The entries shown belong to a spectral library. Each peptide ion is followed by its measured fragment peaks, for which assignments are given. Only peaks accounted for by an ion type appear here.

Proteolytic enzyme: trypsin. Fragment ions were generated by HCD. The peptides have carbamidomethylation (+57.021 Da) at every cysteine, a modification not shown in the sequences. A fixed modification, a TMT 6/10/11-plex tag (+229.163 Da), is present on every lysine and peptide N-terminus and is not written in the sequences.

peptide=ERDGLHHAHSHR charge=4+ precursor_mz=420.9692
mz 110.070 intens 1000 (immonium H)
mz 175.118 intens 154 (y1)
mz 181.107 intens 32 (internal HA-CO)
mz 197.101 intens 23 (internal HS-CO)
mz 209.102 intens 51 (internal HA)
mz 225.097 intens 62 (internal HS)
mz 258.159 intens 37 (b2++)
mz 268.636 intens 40 (y4++)
mz 304.154 intens 34 (y5++)
mz 312.176 intens 31 (y2)
mz 315.672 intens 50 (b3++)
mz 344.182 intens 30 (b4++)
mz 372.684 intens 30 (y6++)
mz 382.180 intens 28 (y3-NH3)
mz 399.208 intens 139 (y3)
mz 400.724 intens 47 (b5++)
mz 460.248 intens 24 (b6-H2O++)
mz 469.253 intens 220 (b6++)
mz 536.265 intens 122 (y4)
mz 537.781 intens 61 (b7++)
mz 607.301 intens 91 (y5)
mz 613.308 intens 33 (b3-NH3)
mz 687.358 intens 24 (b4)
mz 744.361 intens 23 (y6)
mz 772.447 intens 37 (a5)
mz 783.416 intens 26 (b5-NH3)
mz 800.441 intens 43 (b5)
mz 909.503 intens 49 (a6)
mz 937.498 intens 49 (b6)
Probability: 99%

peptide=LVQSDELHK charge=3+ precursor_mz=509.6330
mz 110.070 intens 991 (immonium H)
mz 203.065 intens 57 (internal SD)
mz 230.169 intens 675 (tag ion)
mz 245.075 intens 41 (internal DE)
mz 257.169 intens 872 (y2++)
mz 313.711 intens 56 (y3++)
mz 315.257 intens 113 (a1)
mz 343.252 intens 427 (b1)
mz 369.226 intens 41 (y4-H2O++)
mz 376.273 intens 1000 (y1)
mz 414.326 intens 60 (a2)
mz 442.320 intens 532 (b2)
mz 495.320 intens 48 (y2-H2O)
mz 513.331 intens 737 (y2)
mz 534.775 intens 37 (y7-NH3++)
mz 542.382 intens 44 (a3)
mz 570.377 intens 295 (b3)
mz 626.414 intens 113 (y3)
mz 657.408 intens 90 (b4)
mz 737.445 intens 34 (y4-H2O)
mz 754.423 intens 34 (b5-H2O)
mz 755.404 intens 43 (b5-NH3)
mz 755.459 intens 43 (y4)
mz 772.434 intens 802 (b5)
mz 873.480 intens 228 (a6)
mz 901.475 intens 493 (b6)
mz 957.514 intens 54 (y6)
mz 986.562 intens 53 (a7)
mz 1014.558 intens 81 (b7)
Probability: 99%

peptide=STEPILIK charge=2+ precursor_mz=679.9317
mz 183.148 intens 94 (internal PI-CO)
mz 211.143 intens 164 (internal PI)
mz 230.169 intens 1000 (tag ion)
mz 289.206 intens 117 (a1)
mz 317.200 intens 255 (b1)
mz 324.226 intens 177 (internal PIL)
mz 376.273 intens 530 (y1)
mz 390.253 intens 128 (a2)
mz 400.237 intens 61 (b2-H2O)
mz 418.247 intens 224 (b2)
mz 489.356 intens 346 (y2)
mz 519.294 intens 324 (a3)
mz 529.278 intens 61 (b3-H2O)
mz 547.289 intens 686 (b3)
mz 602.439 intens 368 (y3)
mz 644.340 intens 284 (b4)
mz 670.926 intens 38 (parent-H2O++)
mz 715.521 intens 54 (y4)
mz 729.429 intens 236 (a5)
mz 757.423 intens 464 (b5)
mz 812.574 intens 595 (y5)
mz 842.512 intens 98 (a6)
mz 870.507 intens 347 (b6)
mz 941.618 intens 61 (y6)
mz 983.591 intens 104 (b7)
mz 1042.668 intens 53 (y7)
Probability: 99%

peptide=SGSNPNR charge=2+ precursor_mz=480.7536
mz 112.086 intens 109 (immonium R-NH3)
mz 158.091 intens 136 (y1-NH3)
mz 175.118 intens 563 (y1)
mz 212.102 intens 149 (internal NP)
mz 230.169 intens 307 (tag ion)
mz 272.134 intens 106 (y2-NH3)
mz 289.205 intens 55 (a1)
mz 317.200 intens 89 (b1)
mz 369.186 intens 310 (y3-NH3)
mz 374.221 intens 84 (b2)
mz 386.212 intens 178 (y3)
mz 433.257 intens 71 (a3)
mz 443.242 intens 71 (b3-H2O)
mz 461.253 intens 242 (b3)
mz 471.748 intens 79 (parent-H2O++)
mz 472.240 intens 132 (parent-NH3++)
mz 483.227 intens 95 (y4-NH3)
mz 547.299 intens 278 (a4)
mz 557.285 intens 86 (b4-H2O)
mz 575.294 intens 1000 (b4)
mz 644.306 intens 159 (y6)
mz 672.347 intens 53 (b5)
mz 758.393 intens 49 (a6)
mz 786.388 intens 115 (b6)
Probability: 99%

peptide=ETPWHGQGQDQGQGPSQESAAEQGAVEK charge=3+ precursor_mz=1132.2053
mz 110.070 intens 272 (immonium H)
mz 186.086 intens 130 (internal GQ)
mz 230.169 intens 648 (tag ion)
mz 331.216 intens 106 (a1)
mz 359.210 intens 351 (b1)
mz 376.273 intens 713 (y1)
mz 432.263 intens 125 (a2)
mz 460.257 intens 620 (b2)
mz 469.237 intens 119 (b6++)
mz 505.315 intens 658 (y2)
mz 533.266 intens 159 (b7++)
mz 604.382 intens 519 (y3)
mz 625.805 intens 164 (b9++)
mz 675.419 intens 320 (y4)
mz 683.318 intens 458 (b10++)
mz 715.392 intens 491 (a4)
mz 732.440 intens 1000 (y5)
mz 743.387 intens 829 (b4)
mz 747.347 intens 181 (b11++)
mz 775.858 intens 263 (b12++)
mz 839.885 intens 237 (b13++)
mz 843.471 intens 249 (y6-NH3)
mz 852.450 intens 494 (a5)
mz 860.497 intens 523 (y6)
mz 868.396 intens 182 (b14++)
mz 880.444 intens 836 (b5)
mz 937.466 intens 247 (b6)
mz 971.529 intens 123 (y7-H2O)
mz 989.539 intens 498 (y7)
mz 1060.575 intens 552 (y8)
mz 1065.524 intens 268 (b7)
mz 1122.546 intens 103 (b8)
mz 1218.644 intens 429 (y10)
mz 1250.604 intens 128 (b9)
mz 1347.691 intens 205 (y11)
mz 1365.628 intens 289 (b10)
mz 1493.686 intens 112 (b11)
Probability: 99%